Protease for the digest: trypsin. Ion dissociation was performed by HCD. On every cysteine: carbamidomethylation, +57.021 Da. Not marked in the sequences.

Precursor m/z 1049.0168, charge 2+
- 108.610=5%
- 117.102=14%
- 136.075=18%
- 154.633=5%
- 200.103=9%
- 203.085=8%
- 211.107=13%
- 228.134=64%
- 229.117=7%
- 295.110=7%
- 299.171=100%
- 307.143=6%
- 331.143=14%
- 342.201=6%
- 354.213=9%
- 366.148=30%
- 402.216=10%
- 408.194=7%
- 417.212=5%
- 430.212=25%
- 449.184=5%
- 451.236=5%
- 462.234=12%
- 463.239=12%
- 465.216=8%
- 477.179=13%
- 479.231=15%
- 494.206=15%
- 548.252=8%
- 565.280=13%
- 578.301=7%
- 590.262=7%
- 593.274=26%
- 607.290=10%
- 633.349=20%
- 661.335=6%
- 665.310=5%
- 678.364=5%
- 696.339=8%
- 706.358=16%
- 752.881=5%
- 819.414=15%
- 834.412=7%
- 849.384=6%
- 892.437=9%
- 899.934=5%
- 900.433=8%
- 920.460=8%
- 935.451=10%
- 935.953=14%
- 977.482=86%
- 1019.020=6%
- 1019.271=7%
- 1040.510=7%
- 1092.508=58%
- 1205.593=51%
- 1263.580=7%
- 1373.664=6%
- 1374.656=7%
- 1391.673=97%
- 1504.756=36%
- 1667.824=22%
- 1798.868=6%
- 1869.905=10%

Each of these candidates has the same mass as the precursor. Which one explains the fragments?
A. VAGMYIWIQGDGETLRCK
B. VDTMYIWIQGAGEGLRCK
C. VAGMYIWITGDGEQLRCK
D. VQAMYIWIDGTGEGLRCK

D. Matched b and y ions by option: 5 for A, 4 for B, 5 for C and 24 for D.

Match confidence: high, 99%
What each peak is:
b_3 299.171
y_12 1391.673
y_9 977.482
b_2 228.134
y_10 1092.508
y_11 1205.593
y_13 1504.756
AMY internal 366.148
b_5 593.274
b_4 430.212
y_14 1667.824
y_5 633.349
Imm-Y 136.075
b_6 706.358
AMYI internal 479.231
y_7 819.414
QAMY internal 494.206
QAM internal 331.143
y_16^2+i 935.953
b_2-NH3 211.107
a_5 565.280
y_3 463.239
y_16 1869.905
a_4 402.216
y_16^2 935.451
b_7 892.437
QA internal 200.103
AM internal 203.085
y_8 920.460
y_12^2 696.339
y_15^2+i 900.433
y_14^2 834.412
MY internal 295.110
y_12-NH3 1374.656
ID internal 229.117
precursor-NH3^2 1040.510
MYI internal 408.194
y_12-H2O 1373.664
y_15 1798.868
y_2 307.143
y_13^2 752.881
a_6 678.364
y_15^2 899.934